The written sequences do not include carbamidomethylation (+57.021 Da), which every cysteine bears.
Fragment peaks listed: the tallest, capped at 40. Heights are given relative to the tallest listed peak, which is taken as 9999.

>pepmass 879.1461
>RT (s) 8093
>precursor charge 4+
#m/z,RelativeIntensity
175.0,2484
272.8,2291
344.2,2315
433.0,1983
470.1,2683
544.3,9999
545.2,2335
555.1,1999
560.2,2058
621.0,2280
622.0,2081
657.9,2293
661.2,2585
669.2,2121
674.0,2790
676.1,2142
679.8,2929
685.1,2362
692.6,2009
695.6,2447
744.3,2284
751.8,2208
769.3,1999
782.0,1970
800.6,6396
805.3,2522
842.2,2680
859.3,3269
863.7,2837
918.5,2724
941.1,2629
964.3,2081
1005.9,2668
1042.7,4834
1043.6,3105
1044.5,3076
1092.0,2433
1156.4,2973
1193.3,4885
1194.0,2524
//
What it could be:
#1 MTEAGSLDLIDDAGENS[Phospho]DLEDRIDNSLPGSQR (90%)
Modifications: phosphorylation on S17 | Molecular formula: C138H226N41O62PS | Calculated monoisotopic mass: 3512.5250 Da | Precursor error: +8.6 ppm | Matched intensity: 43% | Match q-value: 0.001 | Protein's organism: Saccharomyces cerevisiae | Residues whose order the peaks leave open: M1-A4, G5-D8, I10-D12, A13-D18, L19-N25, S26-L27, P28-Q31
Fragment ions:
ion	m/z
y1	175.0
y5++	272.8
b3-H2O	344.2
b4	433.0
y5	544.3
y5 isotope	545.2
b14++ or y19-H3PO4+++	695.6
y7	744.3
y20+++	751.8
y14++	800.6
b8	805.3
b9	918.5
y19-H3PO4++	1042.7
y22-H3PO4++	1193.3

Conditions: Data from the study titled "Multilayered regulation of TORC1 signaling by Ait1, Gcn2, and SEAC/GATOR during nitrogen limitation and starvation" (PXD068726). Material from Saccharomyces cerevisiae was analysed. Protease used: trypsin. Instrument used: Orbitrap Fusion Lumos. Expect fragment mass errors of up to 0.5 m/z.